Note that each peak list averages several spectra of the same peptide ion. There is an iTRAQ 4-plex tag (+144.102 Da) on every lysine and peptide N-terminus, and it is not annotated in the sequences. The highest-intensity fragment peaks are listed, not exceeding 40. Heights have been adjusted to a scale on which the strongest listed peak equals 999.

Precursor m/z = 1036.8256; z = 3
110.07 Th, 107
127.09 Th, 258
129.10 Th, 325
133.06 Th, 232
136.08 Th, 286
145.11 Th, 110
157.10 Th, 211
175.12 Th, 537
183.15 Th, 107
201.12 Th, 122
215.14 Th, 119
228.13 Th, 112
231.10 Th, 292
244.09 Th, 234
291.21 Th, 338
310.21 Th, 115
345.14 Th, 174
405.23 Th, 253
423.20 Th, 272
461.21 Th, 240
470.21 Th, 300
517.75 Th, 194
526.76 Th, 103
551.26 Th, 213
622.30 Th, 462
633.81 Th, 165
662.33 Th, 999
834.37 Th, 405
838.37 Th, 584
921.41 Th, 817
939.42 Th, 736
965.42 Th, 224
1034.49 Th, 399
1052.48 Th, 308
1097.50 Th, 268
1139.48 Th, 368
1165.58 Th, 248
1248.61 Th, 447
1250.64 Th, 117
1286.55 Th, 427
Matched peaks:
175.12 → y1 +R
405.23 → y3 +MV
662.33 → y6 +AGE
834.37 → y8 +GD
965.42 → y9 +M
1139.48 → y11 +SS
1286.55 → y12 +F
423.20 → b2 +YD
551.26 → b3 +Q
622.30 → b4 +A
838.37 → b6 +TD
939.42 → b7 +T
1165.58 → b9 +IL
921.41 → b7-H2O
1034.49 → b8-H2O
1248.61 → b10-H2O
201.12 → int TV
215.14 → int TI
228.13 → int NI
231.10 → int TE
244.09 → int DQ
345.14 → int TEN
136.08 → Imm-Y
145.11 → intact tag
Candidate sequences:
* YDQATDTILTVTENIFSSMGDAGEMVR: confident
Mods: only the fixed ones
Molecular formula: C129[13C]3H210N33[15N]O48S2
Calculated monoisotopic mass: 3107.4549 Da
Order not fixed by the main ion series: Y1-D2, T5-D6, T10-I15, G20-D21, A22-E24, M25-V26

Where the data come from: The sample was taken from Plasmodium falciparum. Fragmentation was carried out by HCD.